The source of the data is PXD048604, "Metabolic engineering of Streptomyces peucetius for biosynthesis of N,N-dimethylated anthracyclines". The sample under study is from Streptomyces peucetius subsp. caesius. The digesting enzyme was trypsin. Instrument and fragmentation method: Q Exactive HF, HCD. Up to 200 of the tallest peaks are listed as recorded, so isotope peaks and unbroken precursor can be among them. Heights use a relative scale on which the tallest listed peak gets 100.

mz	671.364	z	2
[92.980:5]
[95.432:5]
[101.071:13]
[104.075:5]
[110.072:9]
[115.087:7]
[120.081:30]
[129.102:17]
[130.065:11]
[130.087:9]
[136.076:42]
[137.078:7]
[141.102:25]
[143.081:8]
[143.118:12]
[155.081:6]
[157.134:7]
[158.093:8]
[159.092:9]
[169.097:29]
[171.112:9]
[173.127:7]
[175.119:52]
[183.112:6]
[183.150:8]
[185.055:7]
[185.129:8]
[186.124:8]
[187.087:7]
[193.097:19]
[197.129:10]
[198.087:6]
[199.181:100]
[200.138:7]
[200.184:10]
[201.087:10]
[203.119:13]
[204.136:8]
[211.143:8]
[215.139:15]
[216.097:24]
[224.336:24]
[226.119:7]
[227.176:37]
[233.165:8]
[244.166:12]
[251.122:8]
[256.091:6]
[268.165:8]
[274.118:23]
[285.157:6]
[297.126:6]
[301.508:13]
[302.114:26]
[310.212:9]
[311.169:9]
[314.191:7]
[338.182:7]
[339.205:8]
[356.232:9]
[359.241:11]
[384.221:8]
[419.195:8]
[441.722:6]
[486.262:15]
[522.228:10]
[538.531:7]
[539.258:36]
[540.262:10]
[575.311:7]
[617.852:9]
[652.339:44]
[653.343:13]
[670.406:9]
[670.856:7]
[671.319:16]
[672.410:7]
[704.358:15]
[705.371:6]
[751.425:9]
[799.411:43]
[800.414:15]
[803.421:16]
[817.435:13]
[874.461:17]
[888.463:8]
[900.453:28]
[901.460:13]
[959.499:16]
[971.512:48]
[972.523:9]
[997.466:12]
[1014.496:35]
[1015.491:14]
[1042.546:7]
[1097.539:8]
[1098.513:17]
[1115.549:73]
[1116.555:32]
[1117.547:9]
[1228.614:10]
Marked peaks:
175.119  y1 +R
338.182  y2 +Y
539.258  y4 +NS
652.339  y5 +I
799.411  y6 +F
900.453  y7 +T
1014.496  y8 +N
1115.549  y9 +T
227.176  b2 +IL
158.093  y1-NH3
522.228  y4-NH3
441.722  y7-H2O++
997.466  y8-NH3
1097.539  y9-H2O
1098.513  y9-NH3
310.212  b3-H2O
199.181  a2
197.129  internal LT-H2O
198.087  internal TN-H2O
215.139  internal LT
216.097  internal TN
120.081  imm. F
136.076  imm. Y
137.078  imm. Y iso1
200.184  a2 iso1
540.262  y4 iso1
653.343  y5 iso1
800.414  y6 iso1
901.460  y7 iso1
1015.491  y8 iso1
1116.555  y9 iso1
Sequence: ILTNTFINSYR
Probability correct: 99%
Alternative assignments: none
Intensity explained: 50%; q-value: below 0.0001; Protein match: Sigma-70 family RNA polymerase sigma factor (OGH68_24415, A0ABY6IL79); Protein's organism: Streptomyces peucetius; Order not shown by the fragments: N8-S9
Probably mixed in: DWAPAVETDALR, charge 2, m/z 672.33; its peaks: b2 302.114, y3 359.241, y5 575.311, y6 704.358, y7 803.421, y8 874.461, y9 971.512, y10 1042.546